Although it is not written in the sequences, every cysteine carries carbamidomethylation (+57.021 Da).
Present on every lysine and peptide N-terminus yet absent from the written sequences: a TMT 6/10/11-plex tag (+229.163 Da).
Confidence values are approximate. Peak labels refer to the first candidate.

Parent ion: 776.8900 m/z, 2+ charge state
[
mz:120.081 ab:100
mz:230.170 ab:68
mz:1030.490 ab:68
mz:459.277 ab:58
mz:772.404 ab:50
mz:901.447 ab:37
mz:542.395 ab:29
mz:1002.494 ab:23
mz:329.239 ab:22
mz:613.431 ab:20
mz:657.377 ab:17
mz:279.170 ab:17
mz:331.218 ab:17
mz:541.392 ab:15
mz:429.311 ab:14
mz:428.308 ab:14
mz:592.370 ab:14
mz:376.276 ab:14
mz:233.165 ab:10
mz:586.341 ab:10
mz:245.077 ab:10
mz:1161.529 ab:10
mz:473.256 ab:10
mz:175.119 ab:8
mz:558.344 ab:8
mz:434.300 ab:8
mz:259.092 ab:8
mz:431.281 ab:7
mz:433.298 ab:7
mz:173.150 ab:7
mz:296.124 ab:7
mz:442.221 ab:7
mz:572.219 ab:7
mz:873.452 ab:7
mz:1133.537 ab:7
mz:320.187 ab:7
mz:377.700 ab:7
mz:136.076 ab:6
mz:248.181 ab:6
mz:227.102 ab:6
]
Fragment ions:
279.17,y2
331.22,b1
459.28,b2
657.38,b4
772.40,b5
901.45,b6
1030.49,b7
1161.53,b8
431.28,a2
873.45,a6
1002.49,a7
1133.54,a8
245.08,int DE
259.09,int EE
572.22,int PTDEE
120.08,imm. F
230.17,tag ion
Putative IDs:
- TQPTDEEMLFI 99%
Modifications: only the fixed ones
Formula: C66[13C]4H110N13[15N]O23S
Monoisotopic mass: 1551.7694 Da
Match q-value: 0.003
Protein: Acyl-CoA-binding protein (Dbi, P31786)
Taxon: Mus musculus
Neutral mass: 1551.765 Da
Peptide ends: one end was not made by the enzyme
Residues whose order the peaks leave open: P3-T4, F10-I11

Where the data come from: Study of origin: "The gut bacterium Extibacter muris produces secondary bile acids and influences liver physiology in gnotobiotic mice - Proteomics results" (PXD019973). The analysed material came from Mus musculus. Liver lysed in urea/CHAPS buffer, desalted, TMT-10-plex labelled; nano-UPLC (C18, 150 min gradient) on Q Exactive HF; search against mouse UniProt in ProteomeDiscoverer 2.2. Sample details: material: liver. The proteins had been digested by trypsin. The peptides were measured on Q Exactive HF.